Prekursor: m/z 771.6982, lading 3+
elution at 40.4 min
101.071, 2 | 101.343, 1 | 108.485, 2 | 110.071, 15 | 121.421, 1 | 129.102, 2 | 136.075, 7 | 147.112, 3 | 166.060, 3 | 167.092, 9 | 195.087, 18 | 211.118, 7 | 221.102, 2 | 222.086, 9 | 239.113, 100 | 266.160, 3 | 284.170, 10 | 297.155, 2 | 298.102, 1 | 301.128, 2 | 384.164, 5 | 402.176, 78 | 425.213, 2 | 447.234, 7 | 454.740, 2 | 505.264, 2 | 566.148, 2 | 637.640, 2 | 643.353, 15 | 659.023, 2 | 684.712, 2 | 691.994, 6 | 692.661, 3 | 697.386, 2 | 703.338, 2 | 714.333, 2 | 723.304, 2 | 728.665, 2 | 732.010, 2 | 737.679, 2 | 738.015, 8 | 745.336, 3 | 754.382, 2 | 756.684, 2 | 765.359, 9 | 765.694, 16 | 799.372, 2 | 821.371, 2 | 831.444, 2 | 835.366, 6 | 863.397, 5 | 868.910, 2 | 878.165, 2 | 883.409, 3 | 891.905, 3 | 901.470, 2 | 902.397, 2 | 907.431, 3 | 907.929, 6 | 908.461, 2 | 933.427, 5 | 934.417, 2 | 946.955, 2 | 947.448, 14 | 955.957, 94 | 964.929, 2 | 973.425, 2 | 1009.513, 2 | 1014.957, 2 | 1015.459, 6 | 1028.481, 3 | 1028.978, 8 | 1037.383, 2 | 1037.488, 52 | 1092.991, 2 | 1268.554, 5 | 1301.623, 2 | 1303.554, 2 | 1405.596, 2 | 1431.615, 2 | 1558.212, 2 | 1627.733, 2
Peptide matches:
  THYPAQQGEYQTHQPVYHK at M+1, very likely
Elemental formula: C104H146N30O31
Protein match: BAG family molecular chaperone regulator 3 (BAG3, O95817)
Organism: Homo sapiens
Neutral mass: 2312.073 Da (M+1 peak)
Order not shown by the fragments: A5-G8, E9-Q11, H13-Q14, P15-V16
Explained peaks:
m/z 101.07: Imm-Q
m/z 110.07: Imm-H
m/z 129.10: y1-H2O
m/z 136.08: Imm-Y
m/z 147.11: y1
m/z 211.12: a2
m/z 221.10: b2-H2O
m/z 239.11: b2
m/z 266.16: y2-H2O
m/z 284.17: y2
m/z 297.16: internal-PAQ
m/z 301.13: internal-HY
m/z 384.16: b3-H2O
m/z 402.18: b3
m/z 425.21: internal-PAQQ
m/z 447.23: y3
m/z 454.74: y7^2+
m/z 505.26: y8^2+
m/z 637.64: y16^3+
m/z 643.35: y5
m/z 691.99: y17^3+
m/z 737.68: y18^3+
m/z 738.02: y18^3+ isotope
m/z 754.38: y6-NH3
m/z 765.36: parent-H2O^3+
m/z 765.69: parent-NH3^3+
m/z 799.37: y13-NH3^2+
m/z 835.37: b14^2+
m/z 863.40: y14-NH3^2+
m/z 883.41: b8
m/z 907.43: y15^2+
m/z 907.93: y15^2+ isotope
m/z 908.46: y7
m/z 933.43: b16^2+
m/z 946.96: y16-H2O^2+
m/z 947.45: y16-NH3^2+
m/z 955.96: y16^2+
m/z 1009.51: y8
m/z 1014.96: b17^2+
m/z 1015.46: b17^2+ isotope
m/z 1028.48: y17-H2O^2+
m/z 1028.98: y17-NH3^2+
m/z 1037.49: y17^2+
m/z 1303.55: b11

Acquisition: Species of origin: Homo sapiens. Recorded for this sample: material: cells; strain: 143B.TK- and its rho0 derivative (mixed); method: SILAC labelling, Q Exactive; silac mix: rho0 cells versus parental 143B.TK- cells. The enzyme used for digestion was trypsin. Fragmentation type: HCD.